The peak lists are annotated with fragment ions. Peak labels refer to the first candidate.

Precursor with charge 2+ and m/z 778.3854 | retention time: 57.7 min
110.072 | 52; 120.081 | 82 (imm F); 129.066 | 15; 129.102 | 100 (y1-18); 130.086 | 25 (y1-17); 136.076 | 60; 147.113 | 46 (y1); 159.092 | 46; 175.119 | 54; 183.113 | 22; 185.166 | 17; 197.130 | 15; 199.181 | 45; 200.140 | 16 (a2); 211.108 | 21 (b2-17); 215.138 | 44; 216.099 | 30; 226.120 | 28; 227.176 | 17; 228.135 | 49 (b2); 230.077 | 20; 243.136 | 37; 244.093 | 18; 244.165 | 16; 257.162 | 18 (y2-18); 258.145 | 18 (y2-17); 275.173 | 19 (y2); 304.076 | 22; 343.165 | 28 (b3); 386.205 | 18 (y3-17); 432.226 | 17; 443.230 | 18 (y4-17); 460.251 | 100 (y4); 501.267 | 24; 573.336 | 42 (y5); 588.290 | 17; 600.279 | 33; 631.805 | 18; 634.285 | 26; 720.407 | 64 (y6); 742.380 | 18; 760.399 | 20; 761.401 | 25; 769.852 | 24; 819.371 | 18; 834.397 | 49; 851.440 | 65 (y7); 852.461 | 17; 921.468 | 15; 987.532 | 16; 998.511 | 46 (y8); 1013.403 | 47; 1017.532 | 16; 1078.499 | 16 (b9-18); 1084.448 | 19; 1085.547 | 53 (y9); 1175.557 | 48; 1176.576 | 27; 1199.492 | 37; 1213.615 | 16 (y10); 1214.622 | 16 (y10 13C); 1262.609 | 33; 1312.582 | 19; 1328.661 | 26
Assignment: INDQSFMFIGQQK
Est. probability: 0.99
Other possibilities: nothing close
Molecular formula: C69H106N18O21S
Precursor mass error: +4.0 ppm
Intensity explained: 43%
Cleavages seen: 10 of 12
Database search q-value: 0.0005
Measured neutral mass: 1554.756 Da
Stretches of unproven order: I1-N2, G10-Q11

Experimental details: The sample is from Maribacter sp. MAR_2009_72. The sample: strain: MAR_2009_72 (DSM 29384); material: cells; medium: HaHa_100V with 0.3 g/L casamino acids; treatment: galactose; dose: 2 g/L; time: harvest at OD600 0.25. Proteolysis: trypsin. Fragmentation by HCD; spectra measured on Q Exactive HF.